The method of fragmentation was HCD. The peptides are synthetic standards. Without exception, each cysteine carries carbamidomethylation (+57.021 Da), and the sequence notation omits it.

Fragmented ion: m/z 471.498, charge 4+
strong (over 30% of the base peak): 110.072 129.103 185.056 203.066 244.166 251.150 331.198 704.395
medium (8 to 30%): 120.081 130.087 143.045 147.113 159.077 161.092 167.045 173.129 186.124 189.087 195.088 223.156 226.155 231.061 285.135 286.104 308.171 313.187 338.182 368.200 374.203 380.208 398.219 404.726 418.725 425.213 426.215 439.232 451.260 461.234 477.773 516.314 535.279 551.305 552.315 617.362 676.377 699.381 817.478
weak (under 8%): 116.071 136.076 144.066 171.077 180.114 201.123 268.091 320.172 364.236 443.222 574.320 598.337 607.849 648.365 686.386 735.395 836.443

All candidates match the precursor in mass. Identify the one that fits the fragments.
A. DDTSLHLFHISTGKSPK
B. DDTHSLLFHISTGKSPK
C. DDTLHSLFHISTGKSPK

It's A: DDTSLHLFHISTGKSPK. b and y ions with a match: 13 for A, 11 for B and 11 for C.

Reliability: 0.99
Annotation: [(110.072, "immonium H"), (120.081, "immonium F"), (129.103, "y1-18"), (130.087, "y1-17"), (147.113, "y1"), (159.077, "int. TG"), (161.092, "int. TS-28"), (171.077, "int. TS-18"), (173.129, "int. SL-28"), (186.124, "int. GK"), (189.087, "int. TS"), (201.123, "int. SL"), (203.066, "a2"), (223.156, "int. LH-28"), (226.155, "y2-18"), (231.061, "b2"), (244.166, "y2"), (251.150, "int. LH"), (285.135, "int. FH"), (313.187, "y3-18"), (320.172, "int. SLH-18"), (331.198, "y3"), (338.182, "int. SLH"), (364.236, "int. LHL"), (374.203, "int. STGK"), (398.219, "int. HLF"), (439.232, "int. TSLH"), (451.260, "y12^3"), (477.773, "y9^2"), (516.314, "y5"), (535.279, "int. HLFH"), (551.305, "y10^2"), (607.849, "y11^2"), (617.362, "y6"), (676.377, "y12^2"), (686.386, "y7-18"), (704.395, "y7"), (817.478, "y8")]